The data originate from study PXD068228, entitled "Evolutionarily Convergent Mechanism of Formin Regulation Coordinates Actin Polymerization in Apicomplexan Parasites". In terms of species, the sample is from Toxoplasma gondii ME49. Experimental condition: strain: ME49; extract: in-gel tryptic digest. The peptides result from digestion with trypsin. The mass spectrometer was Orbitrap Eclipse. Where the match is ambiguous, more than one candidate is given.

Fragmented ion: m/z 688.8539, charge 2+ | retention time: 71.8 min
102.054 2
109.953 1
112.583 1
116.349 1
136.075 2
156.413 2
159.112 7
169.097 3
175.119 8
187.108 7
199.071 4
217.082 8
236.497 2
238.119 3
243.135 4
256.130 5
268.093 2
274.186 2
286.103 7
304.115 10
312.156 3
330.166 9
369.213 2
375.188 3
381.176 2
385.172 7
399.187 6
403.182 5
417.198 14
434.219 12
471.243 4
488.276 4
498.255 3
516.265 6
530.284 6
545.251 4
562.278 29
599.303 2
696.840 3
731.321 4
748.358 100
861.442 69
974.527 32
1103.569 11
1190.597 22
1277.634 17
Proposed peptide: VSSELLWQC(cam)VR
Confidence in the match: 0.99
PTMs: carbamidomethylation on C9
Mass error: +1.0 ppm
Protein match: Ribosomal protein RPL28 (RPL28, S8F371)
Location: 2-12
Organism: Toxoplasma gondii
Order not shown by the fragments: none
Fragment assignments: y1 = 175.119, y2 = 274.186, y3 = 434.219, y4 = 562.278, y5 = 748.358, y6 = 861.442, y7 = 974.527, y8 = 1103.569, y9 = 1190.597, y10 = 1277.634, b2 = 187.108, b4 = 403.182, b5 = 516.265, y4-17 = 545.251, b2-18 = 169.097, b3-18 = 256.130, b4-18 = 385.172, b5-18 = 498.255, a2 = 159.112, a4 = 375.188, a5 = 488.276, int(SE-18) = 199.071, int(SE) = 217.082, int(EL) = 243.135, int(SSE-18) = 286.103, int(SSE) = 304.115, int(SEL-18) = 312.156, int(SEL) = 330.166, int(SSEL) = 417.198, imm. E = 102.054